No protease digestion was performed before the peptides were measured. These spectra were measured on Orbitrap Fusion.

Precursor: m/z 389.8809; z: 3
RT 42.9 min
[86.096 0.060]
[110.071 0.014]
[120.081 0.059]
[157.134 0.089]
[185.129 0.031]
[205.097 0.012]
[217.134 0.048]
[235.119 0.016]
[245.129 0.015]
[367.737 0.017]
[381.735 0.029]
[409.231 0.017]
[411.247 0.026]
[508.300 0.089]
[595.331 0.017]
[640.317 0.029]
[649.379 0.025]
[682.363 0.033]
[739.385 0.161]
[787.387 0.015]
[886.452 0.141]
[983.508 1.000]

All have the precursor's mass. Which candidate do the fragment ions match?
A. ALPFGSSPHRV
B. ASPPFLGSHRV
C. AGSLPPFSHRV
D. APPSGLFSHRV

Answer: A
Totals of matched b and y ions: 8 for A, 1 for B, 1 for C and 1 for D.

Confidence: 99%
Ions assigned:
y3 +HRV	411.247
y4 +P	508.300
y5 +S	595.331
y6 +S	682.363
y7 +G	739.385
y8 +F	886.452
y9 +P	983.508
b2 +AL	185.129
a2	157.134
internal-FG	205.097
internal-PF-CO	217.134
internal-PH	235.119
internal-PF	245.129
imm L/I	86.096
imm H	110.071
imm F	120.081